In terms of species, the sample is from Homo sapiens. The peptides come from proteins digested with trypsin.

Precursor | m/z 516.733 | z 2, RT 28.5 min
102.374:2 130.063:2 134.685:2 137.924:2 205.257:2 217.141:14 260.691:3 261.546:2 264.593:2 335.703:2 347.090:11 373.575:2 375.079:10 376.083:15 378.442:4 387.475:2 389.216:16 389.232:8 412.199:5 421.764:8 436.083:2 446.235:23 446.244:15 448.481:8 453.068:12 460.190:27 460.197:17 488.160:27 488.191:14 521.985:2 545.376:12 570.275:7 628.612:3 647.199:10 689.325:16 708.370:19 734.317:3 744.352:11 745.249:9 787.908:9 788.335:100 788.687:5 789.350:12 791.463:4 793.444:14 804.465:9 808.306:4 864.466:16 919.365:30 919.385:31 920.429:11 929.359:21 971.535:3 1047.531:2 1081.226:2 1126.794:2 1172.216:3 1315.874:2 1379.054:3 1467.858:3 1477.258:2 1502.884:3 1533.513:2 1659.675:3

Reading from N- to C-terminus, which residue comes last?
Arginine [R].

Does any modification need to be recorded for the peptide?
Yes: phosphorylation on Y3.

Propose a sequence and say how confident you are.
IMY[Phospho]VGDVR
Match confidence: almost certain
Alternatives: none

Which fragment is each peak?
y3+ +DVR	389.216
y4+ +G	446.235
y6+ +Y[Phospho]V	788.335
y7+ +M	919.365
y7++	460.190
b3+ +IMY[Phospho]	488.160

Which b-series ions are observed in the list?
b3.